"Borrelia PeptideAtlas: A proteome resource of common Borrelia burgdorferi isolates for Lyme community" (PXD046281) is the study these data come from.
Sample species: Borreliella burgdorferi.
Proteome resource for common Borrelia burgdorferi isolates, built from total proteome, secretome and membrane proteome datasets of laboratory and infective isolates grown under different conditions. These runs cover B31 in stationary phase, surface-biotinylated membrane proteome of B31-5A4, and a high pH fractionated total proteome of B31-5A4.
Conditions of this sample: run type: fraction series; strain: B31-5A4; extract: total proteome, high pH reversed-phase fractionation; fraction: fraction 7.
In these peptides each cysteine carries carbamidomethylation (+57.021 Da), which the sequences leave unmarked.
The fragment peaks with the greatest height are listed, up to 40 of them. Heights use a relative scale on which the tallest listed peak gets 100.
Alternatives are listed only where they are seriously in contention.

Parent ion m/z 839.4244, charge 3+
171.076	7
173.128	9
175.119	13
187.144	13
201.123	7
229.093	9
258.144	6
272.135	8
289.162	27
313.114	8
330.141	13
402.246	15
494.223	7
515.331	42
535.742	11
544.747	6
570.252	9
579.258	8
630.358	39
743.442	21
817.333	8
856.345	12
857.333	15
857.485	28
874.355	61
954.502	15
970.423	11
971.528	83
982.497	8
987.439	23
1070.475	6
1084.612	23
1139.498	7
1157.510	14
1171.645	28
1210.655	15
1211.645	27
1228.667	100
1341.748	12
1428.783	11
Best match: not identified